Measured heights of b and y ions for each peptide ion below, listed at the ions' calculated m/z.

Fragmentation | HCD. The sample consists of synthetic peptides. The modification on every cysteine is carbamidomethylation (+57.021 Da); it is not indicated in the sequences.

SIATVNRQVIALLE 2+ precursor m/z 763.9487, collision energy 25
148.0604 5 y1
201.1234 3 b2
261.1445 31 y2
272.1605 2 b3
373.2082 1 b4
374.2286 7 y3
435.7432 3 b8 2+
445.2657 7 y4
485.2774 17 b9 2+
528.3140 2 y9 2+
541.8195 31 b10 2+
558.3497 3 y5
577.3380 100 b11 2+
577.8482 37 y10 2+
633.8801 25 b12 2+
690.4221 3 b13 2+
870.4792 3 b8
969.5476 12 b9
1055.6207 3 y9
1082.6317 16 b10
1153.6688 26 b11
1154.6892 10 y10
1255.7368 1 y11
1266.7528 22 b12

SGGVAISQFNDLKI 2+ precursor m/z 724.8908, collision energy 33
132.1019 1 y1
145.0608 9 b2
202.0822 66 b3
260.1969 34 y2
301.1506 46 b4
372.1878 78 b5
373.2809 13 y3
485.2718 12 b6
488.3079 10 y4
572.3038 3 b7
602.3508 16 y5
749.4192 21 y6
877.4778 8 y7
964.5098 100 y8
1076.5007 2 b11
1077.5939 45 y9
1148.6310 70 y10
1247.6995 2 y11

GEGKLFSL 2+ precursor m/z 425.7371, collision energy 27
132.1019 47 y1
187.0713 41 b2
219.1339 40 y2
244.0928 2 b3
366.2024 4 y3
372.1878 4 b4
479.2864 3 y4
485.2718 8 b5
607.3813 5 y5
632.3402 21 b6
664.4028 100 y6
719.3723 26 b7

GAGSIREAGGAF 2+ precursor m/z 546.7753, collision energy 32
129.0659 12 b2
166.0863 100 y1
186.0873 9 b3
237.1234 18 y2
273.1194 3 b4
294.1448 1 y3
351.1663 3 y4
386.2034 3 b5
400.2065 2 b9 2+
428.7172 3 b10 2+
464.2358 2 b11 2+
518.2645 1 y11 2+
542.3045 5 b6
671.3471 9 b7
707.3471 17 y7
742.3842 16 b8
799.4057 25 b9
820.4312 13 y8
856.4272 55 b10
907.4632 8 y9
927.4643 73 b11
964.4847 30 y10

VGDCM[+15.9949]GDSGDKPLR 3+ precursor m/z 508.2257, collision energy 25
157.0972 8 b2
175.1190 1 y1
257.1790 1 y4 2+
272.1241 4 b3
385.2558 7 y3
386.7192 22 y7 2+
472.7434 8 y9 2+
513.3508 2 y4
546.2611 9 y10 2+
626.2764 16 y11 2+
674.7791 1 b13 2+
683.7899 25 y12 2+
685.3992 1 y6
712.3007 100 y13 2+
751.2385 7 b7
772.4312 2 y7
944.4796 2 y9

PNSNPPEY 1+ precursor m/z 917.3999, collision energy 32
212.1030 5 b2
299.1350 3 b3
408.1765 19 y3
413.1779 7 b4
505.2293 100 y4
510.2307 6 b5
736.3260 2 b7